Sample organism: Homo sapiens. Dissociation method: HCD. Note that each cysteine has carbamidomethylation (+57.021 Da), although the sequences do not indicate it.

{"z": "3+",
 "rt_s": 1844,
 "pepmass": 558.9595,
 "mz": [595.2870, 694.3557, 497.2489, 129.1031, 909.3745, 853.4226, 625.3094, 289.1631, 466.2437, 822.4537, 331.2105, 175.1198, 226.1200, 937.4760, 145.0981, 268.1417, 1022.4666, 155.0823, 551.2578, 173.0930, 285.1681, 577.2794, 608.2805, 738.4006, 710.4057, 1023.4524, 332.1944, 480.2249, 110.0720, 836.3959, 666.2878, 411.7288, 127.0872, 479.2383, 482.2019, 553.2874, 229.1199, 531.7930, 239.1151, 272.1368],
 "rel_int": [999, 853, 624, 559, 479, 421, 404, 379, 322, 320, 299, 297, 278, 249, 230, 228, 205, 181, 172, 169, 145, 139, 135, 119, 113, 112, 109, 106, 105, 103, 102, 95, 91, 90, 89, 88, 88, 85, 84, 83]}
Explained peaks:
175.12 y1 +R
466.24 y3 +QY
595.29 y4 +E
694.36 y5 +V
822.45 y6 +K
411.73 y6²⁺
937.48 y7 +D
285.17 b2 +QR
497.25 b4 +PD
625.31 b5 +Q
738.40 b6 +L
853.42 b7 +D
577.28 y4-H2O
268.14 b2-NH3
479.24 b4-H2O
480.22 b4-NH3
608.28 b5-NH3
836.40 b7-NH3
531.79 b9-H2O²⁺
553.29 parent-NH3³⁺
229.12 int LD
Rank 1: QRPDQLDKVEQYR (confidence 99%)
Mods: none; Chemical formula: C71H115N23O24; Calculated monoisotopic mass: 1673.8485 Da; Mass error: +4.9 ppm